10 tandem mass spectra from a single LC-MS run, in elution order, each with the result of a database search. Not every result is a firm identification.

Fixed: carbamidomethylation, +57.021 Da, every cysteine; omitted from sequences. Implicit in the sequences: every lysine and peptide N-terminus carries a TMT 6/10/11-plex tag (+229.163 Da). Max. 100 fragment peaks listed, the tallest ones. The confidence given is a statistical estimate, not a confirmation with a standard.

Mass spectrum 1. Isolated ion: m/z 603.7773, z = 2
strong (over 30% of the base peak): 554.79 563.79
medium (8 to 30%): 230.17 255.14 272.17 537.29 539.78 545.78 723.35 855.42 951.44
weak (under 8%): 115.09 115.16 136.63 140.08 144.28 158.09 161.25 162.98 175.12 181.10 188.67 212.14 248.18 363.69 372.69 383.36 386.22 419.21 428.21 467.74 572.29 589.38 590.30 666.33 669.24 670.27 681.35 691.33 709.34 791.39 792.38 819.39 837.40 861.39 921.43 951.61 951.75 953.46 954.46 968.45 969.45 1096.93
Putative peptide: SS(ph)GEHQPR (confidence 0.75); S(ph)SGEHQPR (confidence 0.25)
Source protein: Uncharacterized protein (CHLRE_16g685050v5, A8IS98)
Assignments (first sequence): 158.09 y1-NH3 | 175.12 y1 | 230.17 cleaved tag | 255.14 y2-NH3 | 272.17 y2 | 386.22 b2-H3PO4 | 419.21 b6-H3PO4^2 | 467.74 b7-H3PO4^2 | 537.29 y4 | 554.79 parent-H3PO4^2 | 572.29 b4-H3PO4 | 666.33 y5 | 670.27 b4 | 709.34 b5-H3PO4 | 723.35 y6 | 792.38 y7-H3PO4 | 837.40 b6-H3PO4

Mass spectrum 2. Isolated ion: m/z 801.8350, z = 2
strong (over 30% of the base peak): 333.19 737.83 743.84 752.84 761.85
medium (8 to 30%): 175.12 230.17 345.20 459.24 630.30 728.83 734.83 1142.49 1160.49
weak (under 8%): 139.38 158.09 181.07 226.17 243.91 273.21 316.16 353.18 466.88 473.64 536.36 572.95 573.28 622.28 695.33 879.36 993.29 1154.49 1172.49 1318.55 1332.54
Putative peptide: DGGGGGPSS(ph)SSDTGR (confidence 0.50); DGGGGGPS(ph)SSSDTGR (confidence 0.35); DGGGGGPSSS(ph)SDTGR (confidence 0.05)
Source protein: Protein kinase domain-containing protein (CHLRE_01g046052v5, A0A2K3E7Q9)
Assignments (first sequence): 158.09 y1-NH3 | 175.12 y1 | 230.17 cleaved tag | 316.16 y3-NH3 | 333.19 y3 | 345.20 b1 | 459.24 b3 | 573.28 b5 | 622.28 y6 | 630.30 b6 | 752.84 parent-H3PO4^2 | 1160.49 y14-H3PO4 | 1172.49 b12-H3PO4

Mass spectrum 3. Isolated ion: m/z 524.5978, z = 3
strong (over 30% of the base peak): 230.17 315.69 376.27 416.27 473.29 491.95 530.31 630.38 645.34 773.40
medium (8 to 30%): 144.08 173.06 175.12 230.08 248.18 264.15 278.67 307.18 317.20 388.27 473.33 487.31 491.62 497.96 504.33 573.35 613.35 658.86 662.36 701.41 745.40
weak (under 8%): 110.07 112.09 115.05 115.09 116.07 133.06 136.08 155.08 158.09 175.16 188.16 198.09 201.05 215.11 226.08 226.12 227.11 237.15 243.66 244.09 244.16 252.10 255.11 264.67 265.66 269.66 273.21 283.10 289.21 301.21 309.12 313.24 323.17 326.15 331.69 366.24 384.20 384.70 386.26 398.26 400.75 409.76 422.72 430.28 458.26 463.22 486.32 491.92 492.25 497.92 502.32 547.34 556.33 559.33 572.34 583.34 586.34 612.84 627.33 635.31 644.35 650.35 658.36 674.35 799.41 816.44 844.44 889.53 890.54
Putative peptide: SVGGDQAGS(ph)QK (confidence 0.99)
Bond coverage: 9 of 10; Source protein: TmcB/TmcC TPR repeats domain-containing protein (CHLRE_01g003950v5, A0A2K3E4X2)
Assignments: 115.05 internal GG | 173.06 internal GD | 230.08 internal GGD | 230.17 cleaved tag | 244.09 internal DQ | 244.16 y2-NH3^2 | 289.21 a1 | 315.69 y4-H3PO4^2 | 317.20 b1 | 376.27 y1 | 388.27 a2 | 398.26 b2-H2O | 416.27 b2 | 473.29 b3 | 486.32 y2-H2O | 487.31 y2-NH3 | 502.32 a4 | 504.33 y2 | 530.31 b4 | 573.35 y3-H3PO4 | 627.33 b5-H2O | 630.38 y4-H3PO4 | 645.34 b5 | 701.41 y5-H3PO4 | 745.40 a6 | 773.40 b6 | 816.44 a7 | 844.44 b7

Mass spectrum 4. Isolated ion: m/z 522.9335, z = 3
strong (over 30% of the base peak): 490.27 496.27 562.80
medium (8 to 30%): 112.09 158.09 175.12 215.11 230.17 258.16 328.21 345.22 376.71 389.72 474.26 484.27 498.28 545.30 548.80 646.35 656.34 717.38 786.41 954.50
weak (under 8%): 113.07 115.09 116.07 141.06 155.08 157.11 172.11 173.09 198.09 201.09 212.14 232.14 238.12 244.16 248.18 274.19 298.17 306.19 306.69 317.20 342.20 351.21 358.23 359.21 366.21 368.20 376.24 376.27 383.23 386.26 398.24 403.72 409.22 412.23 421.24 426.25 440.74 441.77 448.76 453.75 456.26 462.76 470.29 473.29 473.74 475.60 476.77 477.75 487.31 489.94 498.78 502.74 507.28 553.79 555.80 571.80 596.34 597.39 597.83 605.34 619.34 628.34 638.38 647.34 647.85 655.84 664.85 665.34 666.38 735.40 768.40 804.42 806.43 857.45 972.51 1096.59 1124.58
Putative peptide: ERPAS(ph)ATAELGR (confidence 0.99)
Bond coverage: 11 of 11; Source protein: Uncharacterized protein (CHLRE_01g029800v5, A0A2K3E6P4)
Assignments: 112.09 Imm-R-NH3 | 155.08 internal AT-H2O | 157.11 y1-H2O | 158.09 y1-NH3 | 173.09 internal AT | 175.12 y1 | 201.09 internal AE | 215.11 y2-NH3 | 230.17 cleaved tag | 232.14 y2 | 258.16 b2^2 | 298.17 b3-NH3^2 | 306.69 b3^2 | 342.20 b4^2 | 345.22 y3 | 359.21 b1 | 376.71 b5-H3PO4^2 | 412.23 b6-H3PO4^2 | 456.26 y4-H2O | 462.76 b7-H3PO4^2 | 474.26 y4 | 477.75 y10-H3PO4^2 | 490.27 parent-H3PO4^3 | 498.28 b2-NH3 | 502.74 b7-H2O^2 | 545.30 y5 | 555.80 y11-H3PO4^2 | 562.80 b9-H3PO4^2 | 619.34 b10-H3PO4^2 | 628.34 y6-H2O | 646.35 y6 | 647.85 b11-H3PO4^2 | 717.38 y7 | 786.41 y8-H3PO4 | 857.45 y9-H3PO4 | 954.50 y10-H3PO4 | 1124.58 b9-H3PO4

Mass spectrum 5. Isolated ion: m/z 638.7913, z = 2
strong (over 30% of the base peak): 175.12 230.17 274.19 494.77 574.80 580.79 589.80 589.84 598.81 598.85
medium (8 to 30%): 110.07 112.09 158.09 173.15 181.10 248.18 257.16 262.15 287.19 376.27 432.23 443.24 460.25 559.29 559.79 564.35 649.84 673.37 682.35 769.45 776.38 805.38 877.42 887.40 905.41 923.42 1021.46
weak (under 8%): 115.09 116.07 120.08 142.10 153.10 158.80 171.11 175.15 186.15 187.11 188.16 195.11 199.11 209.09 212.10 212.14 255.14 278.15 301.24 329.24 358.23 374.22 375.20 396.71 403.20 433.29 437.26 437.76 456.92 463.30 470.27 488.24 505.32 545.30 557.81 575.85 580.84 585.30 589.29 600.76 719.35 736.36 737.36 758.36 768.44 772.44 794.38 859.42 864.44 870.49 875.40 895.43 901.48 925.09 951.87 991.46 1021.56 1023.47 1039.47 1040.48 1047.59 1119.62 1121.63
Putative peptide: GSS(ph)FEGEVR (confidence 0.99)
Bond coverage: 7 of 8; Source protein: RING-type domain-containing protein (CHLRE_02g105800v5, A0A2K3E2M8)
Assignments: 112.09 Imm-R-NH3 | 120.08 Imm-F | 158.09 y1-NH3 | 175.12 y1 | 230.17 cleaved tag | 257.16 y2-NH3 | 274.19 y2 | 287.19 b1 | 374.22 b2 | 403.20 y7-H3PO4^2 | 443.24 b3-H3PO4 | 460.25 y4 | 589.29 y5 | 589.80 parent-H3PO4^2 | 719.35 b5-H3PO4 | 736.36 y6 | 776.38 b6-H3PO4 | 805.38 y7-H3PO4 | 905.41 b7-H3PO4

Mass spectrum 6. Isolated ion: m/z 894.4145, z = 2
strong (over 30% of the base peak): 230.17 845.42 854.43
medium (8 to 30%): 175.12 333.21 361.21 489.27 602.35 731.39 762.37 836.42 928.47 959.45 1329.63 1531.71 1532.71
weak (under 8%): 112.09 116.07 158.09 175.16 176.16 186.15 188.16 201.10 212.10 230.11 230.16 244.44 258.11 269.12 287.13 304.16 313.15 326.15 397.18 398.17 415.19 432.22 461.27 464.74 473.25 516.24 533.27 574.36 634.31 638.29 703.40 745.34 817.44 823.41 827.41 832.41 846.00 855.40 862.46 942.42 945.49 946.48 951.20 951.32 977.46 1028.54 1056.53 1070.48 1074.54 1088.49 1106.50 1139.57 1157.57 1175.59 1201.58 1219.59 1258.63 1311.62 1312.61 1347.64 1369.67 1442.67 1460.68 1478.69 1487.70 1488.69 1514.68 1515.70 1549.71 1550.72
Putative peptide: MQLENT(ph)QTTQER (confidence 0.99)
Bond coverage: 10 of 11; Source protein: Intraflagellar transport protein 74 (IFT74, Q6RCE1)
Assignments: 112.09 Imm-R-NH3 | 158.09 y1-NH3 | 175.12 y1 | 212.10 internal QT-H2O | 230.11 internal QT | 230.17 cleaved tag | 258.11 internal QE | 287.13 y2-NH3 | 304.16 y2 | 333.21 a1 | 361.21 b1 | 415.19 y3-NH3 | 432.22 y3 | 461.27 a2 | 489.27 b2 | 516.24 y4-NH3 | 533.27 y4 | 574.36 a3 | 602.35 b3 | 634.31 y5 | 703.40 a4 | 731.39 b4 | 745.34 y6-NH3 | 762.37 y6 | 928.47 b6-H3PO4 | 959.45 y8-H3PO4 | 1056.53 b7-H3PO4 | 1088.49 y9-H3PO4 | 1157.57 b8-H3PO4 | 1201.58 y10-H3PO4 | 1258.63 b9-H3PO4 | 1329.63 y11-H3PO4

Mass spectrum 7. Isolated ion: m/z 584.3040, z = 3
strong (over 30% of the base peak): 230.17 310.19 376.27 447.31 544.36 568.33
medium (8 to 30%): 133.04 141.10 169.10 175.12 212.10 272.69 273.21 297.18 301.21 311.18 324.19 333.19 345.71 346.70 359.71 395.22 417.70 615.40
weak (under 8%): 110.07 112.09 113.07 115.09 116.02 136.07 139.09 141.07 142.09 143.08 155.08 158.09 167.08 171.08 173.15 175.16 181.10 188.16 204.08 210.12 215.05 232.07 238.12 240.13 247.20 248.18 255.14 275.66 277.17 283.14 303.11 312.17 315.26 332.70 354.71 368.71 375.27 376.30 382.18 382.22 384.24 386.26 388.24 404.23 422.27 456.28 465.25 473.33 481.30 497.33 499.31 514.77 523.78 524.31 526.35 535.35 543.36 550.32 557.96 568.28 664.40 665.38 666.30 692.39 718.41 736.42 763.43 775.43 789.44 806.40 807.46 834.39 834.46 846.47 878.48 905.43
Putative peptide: APTS(ph)PAAACAPAK (confidence 0.98)
Bond coverage: 10 of 12; Source protein: Uncharacterized protein (CHLRE_14g632350v5, A0A2K3CYS9)
Assignments: 115.09 internal AA-CO | 133.04 Imm-C(cam) | 141.10 internal PA-CO | 143.08 internal AA | 169.10 internal PA | 204.08 internal AC-CO | 230.17 cleaved tag | 232.07 internal AC | 240.13 internal PAA | 272.69 y3^2 | 273.21 a1 | 301.21 b1 | 303.11 internal AAC | 376.27 y1 | 447.31 y2 | 481.30 b3-H2O | 499.31 b3 | 526.35 y3-H2O | 544.36 y3 | 568.33 b4-H3PO4 | 615.40 y4 | 665.38 b5-H3PO4 | 666.30 b4 | 736.42 b6-H3PO4 | 775.43 y5 | 806.40 a6 | 807.46 b7-H3PO4 | 834.39 b6 | 846.47 y6 | 905.43 b7

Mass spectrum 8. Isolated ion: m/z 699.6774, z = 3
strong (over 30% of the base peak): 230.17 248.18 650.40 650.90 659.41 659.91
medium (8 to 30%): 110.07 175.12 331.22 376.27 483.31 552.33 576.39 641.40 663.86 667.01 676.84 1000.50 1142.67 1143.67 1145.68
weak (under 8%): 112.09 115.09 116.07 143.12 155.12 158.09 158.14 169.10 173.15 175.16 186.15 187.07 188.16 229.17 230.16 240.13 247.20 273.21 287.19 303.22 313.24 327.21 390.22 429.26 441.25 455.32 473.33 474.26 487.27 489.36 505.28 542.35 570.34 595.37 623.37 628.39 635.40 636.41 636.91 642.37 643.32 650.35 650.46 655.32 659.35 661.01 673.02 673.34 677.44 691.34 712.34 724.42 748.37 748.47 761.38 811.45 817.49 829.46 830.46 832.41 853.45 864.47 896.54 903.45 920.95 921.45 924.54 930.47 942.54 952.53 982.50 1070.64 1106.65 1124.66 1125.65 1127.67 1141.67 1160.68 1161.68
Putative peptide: TS(ph)SADGLRPAASAELGER (confidence 0.50); TSS(ph)ADGLRPAASAELGER (confidence 0.35)
Source protein: Ion transport domain-containing protein (CHLRE_10g444850v5, A0A2K3DAR0)
Assignments (first sequence): 112.09 Imm-R-NH3 | 158.09 y1-NH3 | 175.12 y1 | 230.17 cleaved tag | 303.22 a1 | 331.22 b1 | 474.26 y4 | 487.27 b3-H3PO4 | 663.86 y13^2 | 667.01 parent-H3PO4^3 | 673.34 b5-H3PO4 | 712.34 b12^2 | 748.37 y15-NH3^2 | 761.38 y7 | 832.41 y8 | 903.45 y9 | 982.50 y10-H2O | 1000.50 y10

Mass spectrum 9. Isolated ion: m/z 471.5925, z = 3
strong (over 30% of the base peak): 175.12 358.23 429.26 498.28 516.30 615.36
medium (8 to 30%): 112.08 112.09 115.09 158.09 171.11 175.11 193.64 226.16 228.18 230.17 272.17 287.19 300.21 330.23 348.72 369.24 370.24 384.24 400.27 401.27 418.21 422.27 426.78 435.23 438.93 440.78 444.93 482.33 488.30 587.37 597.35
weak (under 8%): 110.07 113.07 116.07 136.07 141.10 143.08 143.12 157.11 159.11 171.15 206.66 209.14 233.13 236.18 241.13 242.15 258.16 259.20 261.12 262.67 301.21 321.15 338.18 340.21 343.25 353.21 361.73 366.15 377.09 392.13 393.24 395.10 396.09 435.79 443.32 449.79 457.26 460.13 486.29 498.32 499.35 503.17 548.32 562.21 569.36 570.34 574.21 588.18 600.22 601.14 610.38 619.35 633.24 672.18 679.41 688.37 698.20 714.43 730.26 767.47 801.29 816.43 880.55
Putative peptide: RIQS(ph)ALPYR (confidence 0.99)
Bond coverage: 7 of 8; Source protein: Uncharacterized protein (CHLRE_09g389150v5, A0A2K3DDM6)
Assignments: 112.09 Imm-R-NH3 | 136.07 Imm-Y | 157.11 y1-H2O | 158.09 y1-NH3 | 175.12 y1 | 193.64 b1^2 | 230.17 cleaved tag | 321.15 y2-NH3 | 338.18 y2 | 348.72 b4-H3PO4^2 | 384.24 b5-H3PO4^2 | 418.21 y3-NH3 | 435.23 y3 | 438.93 parent-H3PO4^3 | 440.78 b6-H3PO4^2 | 482.33 b2-NH3 | 499.35 b2 | 548.32 y4 | 610.38 b3-NH3 | 619.35 y5 | 688.37 y6-H3PO4 | 767.47 b5-H3PO4 | 816.43 y7-H3PO4 | 880.55 b6-H3PO4

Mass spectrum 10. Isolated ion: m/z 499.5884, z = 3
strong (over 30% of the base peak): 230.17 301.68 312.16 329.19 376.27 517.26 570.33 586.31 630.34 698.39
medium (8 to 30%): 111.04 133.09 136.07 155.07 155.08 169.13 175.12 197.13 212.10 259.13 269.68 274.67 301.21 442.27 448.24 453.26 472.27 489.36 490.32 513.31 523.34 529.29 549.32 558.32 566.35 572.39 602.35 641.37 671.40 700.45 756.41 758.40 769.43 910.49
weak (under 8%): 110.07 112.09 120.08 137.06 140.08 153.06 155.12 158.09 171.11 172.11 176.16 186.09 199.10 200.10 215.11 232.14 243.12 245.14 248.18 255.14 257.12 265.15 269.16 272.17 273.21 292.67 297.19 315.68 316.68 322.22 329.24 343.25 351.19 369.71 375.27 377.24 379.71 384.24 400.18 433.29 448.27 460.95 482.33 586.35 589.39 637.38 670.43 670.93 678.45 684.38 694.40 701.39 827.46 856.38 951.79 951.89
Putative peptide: AM(ox)S(ph)LAGAGALPGR (confidence 0.99)
Bond coverage: 11 of 12; Source protein: Uncharacterized protein (CHLRE_06g308000v5, A0A2K3DRH4)
Assignments: 112.09 Imm-R-NH3 | 158.09 y1-NH3 | 175.12 y1 | 186.09 internal GAG | 200.10 internal AGA | 215.11 y2-NH3 | 230.17 cleaved tag | 232.14 y2 | 257.12 internal AGAG | 273.21 a1 | 301.21 b1 | 312.16 y3-NH3 | 329.19 y3 | 384.24 b2-CH4SO | 442.27 y4 | 448.24 b2 | 513.31 y5 | 517.26 b3-H3PO4 | 570.33 y6 | 630.34 b4-H3PO4 | 641.37 y7 | 698.39 y8 | 701.39 b5-H3PO4 | 758.40 b6-H3PO4 | 769.43 y9 | 856.38 b6

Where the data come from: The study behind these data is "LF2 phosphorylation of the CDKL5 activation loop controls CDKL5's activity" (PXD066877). The sample derives from Chlamydomonas reinhardtii. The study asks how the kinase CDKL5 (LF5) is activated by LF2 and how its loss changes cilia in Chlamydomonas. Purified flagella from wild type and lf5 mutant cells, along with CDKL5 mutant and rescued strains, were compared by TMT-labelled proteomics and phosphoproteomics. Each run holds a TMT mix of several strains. Sample details: method: TMT 6-plex, Q Exactive Plus. For digestion, trypsin was used. Fragmentation = HCD.